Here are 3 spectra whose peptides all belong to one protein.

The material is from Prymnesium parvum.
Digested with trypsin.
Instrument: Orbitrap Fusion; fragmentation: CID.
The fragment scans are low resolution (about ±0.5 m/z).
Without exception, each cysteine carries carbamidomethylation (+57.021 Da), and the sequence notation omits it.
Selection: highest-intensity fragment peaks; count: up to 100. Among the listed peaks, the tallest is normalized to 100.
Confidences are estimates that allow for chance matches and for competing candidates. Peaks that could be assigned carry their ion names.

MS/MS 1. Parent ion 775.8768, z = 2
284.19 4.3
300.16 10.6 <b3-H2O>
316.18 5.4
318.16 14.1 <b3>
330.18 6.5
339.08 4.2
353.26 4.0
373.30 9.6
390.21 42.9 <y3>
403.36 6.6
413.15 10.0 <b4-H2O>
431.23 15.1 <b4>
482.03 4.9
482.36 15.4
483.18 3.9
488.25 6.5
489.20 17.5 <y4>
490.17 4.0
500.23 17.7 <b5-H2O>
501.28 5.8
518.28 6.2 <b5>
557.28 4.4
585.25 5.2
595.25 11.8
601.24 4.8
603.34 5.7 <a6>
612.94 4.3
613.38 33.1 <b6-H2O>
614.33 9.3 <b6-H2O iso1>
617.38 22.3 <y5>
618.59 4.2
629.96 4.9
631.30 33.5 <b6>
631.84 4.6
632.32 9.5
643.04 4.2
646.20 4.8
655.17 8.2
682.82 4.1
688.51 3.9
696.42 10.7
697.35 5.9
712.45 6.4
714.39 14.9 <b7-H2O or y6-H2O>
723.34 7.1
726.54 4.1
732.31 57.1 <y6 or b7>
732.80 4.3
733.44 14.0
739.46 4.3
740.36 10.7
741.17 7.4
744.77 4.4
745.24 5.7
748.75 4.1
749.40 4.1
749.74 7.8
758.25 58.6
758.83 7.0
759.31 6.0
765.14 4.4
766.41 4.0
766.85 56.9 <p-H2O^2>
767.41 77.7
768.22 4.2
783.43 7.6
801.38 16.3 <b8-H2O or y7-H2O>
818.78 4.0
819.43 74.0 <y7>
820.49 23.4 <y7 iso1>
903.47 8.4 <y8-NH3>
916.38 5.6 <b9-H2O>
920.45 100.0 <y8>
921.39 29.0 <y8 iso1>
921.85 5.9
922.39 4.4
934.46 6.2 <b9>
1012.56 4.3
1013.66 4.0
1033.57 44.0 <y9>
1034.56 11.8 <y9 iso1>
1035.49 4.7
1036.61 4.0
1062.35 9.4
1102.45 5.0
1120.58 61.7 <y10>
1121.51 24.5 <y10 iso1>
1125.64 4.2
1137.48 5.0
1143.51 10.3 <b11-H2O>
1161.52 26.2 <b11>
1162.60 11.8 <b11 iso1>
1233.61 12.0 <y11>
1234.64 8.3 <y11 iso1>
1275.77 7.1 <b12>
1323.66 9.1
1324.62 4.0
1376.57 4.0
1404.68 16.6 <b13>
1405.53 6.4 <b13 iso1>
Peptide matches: {"TSELSLTSDQVNEK": 0.99}

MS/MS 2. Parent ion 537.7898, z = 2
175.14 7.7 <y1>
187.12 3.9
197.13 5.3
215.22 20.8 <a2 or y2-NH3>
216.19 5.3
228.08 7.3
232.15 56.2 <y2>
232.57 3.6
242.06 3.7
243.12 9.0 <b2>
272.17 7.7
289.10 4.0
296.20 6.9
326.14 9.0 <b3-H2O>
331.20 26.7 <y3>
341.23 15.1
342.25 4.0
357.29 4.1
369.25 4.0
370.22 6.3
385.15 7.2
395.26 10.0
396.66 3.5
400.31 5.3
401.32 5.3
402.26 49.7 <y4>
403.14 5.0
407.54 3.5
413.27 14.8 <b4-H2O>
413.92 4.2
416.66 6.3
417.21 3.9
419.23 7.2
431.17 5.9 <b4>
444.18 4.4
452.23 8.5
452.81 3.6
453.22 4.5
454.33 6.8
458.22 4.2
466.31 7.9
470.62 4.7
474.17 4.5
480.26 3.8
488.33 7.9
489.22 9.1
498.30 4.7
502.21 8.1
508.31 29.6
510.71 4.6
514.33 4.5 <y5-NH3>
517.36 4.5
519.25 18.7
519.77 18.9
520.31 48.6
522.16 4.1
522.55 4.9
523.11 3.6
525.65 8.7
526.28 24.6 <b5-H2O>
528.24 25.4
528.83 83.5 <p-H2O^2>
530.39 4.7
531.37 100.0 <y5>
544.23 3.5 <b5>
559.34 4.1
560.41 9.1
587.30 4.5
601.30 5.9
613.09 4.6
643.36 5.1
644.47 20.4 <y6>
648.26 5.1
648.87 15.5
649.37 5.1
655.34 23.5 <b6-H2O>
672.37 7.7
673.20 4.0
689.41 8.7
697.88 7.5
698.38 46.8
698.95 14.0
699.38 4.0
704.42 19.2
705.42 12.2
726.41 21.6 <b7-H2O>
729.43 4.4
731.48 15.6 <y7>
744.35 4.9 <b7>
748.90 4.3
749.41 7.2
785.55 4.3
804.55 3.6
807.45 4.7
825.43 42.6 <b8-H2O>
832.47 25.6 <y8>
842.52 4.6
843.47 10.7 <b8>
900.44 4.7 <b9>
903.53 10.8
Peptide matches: {"ELTSLEAVGR": 0.99}

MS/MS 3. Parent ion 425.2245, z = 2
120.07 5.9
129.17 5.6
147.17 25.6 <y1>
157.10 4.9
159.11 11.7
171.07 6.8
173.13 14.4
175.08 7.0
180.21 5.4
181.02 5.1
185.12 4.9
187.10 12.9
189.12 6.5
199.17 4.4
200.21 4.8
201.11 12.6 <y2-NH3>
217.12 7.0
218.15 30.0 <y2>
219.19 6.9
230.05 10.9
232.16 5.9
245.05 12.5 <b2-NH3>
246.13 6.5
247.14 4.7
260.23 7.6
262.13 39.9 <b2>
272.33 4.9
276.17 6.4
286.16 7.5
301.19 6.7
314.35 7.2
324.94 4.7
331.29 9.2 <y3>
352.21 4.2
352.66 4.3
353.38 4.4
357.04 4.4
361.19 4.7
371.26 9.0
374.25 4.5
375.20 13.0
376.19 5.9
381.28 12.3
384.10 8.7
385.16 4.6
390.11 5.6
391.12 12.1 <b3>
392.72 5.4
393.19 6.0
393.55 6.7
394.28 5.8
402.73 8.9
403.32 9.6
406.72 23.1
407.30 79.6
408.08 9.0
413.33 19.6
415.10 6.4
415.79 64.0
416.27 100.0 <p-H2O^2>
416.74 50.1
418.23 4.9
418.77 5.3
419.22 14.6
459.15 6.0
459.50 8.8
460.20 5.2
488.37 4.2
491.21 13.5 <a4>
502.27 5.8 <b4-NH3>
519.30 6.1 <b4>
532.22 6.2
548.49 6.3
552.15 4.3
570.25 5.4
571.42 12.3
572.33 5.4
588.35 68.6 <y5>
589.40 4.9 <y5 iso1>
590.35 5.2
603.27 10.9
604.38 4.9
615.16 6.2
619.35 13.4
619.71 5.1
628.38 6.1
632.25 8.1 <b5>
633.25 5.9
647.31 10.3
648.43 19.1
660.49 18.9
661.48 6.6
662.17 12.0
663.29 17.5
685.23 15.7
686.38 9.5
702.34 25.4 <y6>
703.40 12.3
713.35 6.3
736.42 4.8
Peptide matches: {"FNEQIAK": 0.99}

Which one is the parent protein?
Heterokaryon incompatibility domain-containing protein (AB1Y20_020064, A0AB34JSL2).

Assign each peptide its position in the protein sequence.
ELTSLEAVGR (218-227), TSELSLTSDQVNEK (289-302), FNEQIAK (493-499).

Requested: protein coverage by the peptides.
The sequence coverage is 31 of 697 residues, equal to 4%.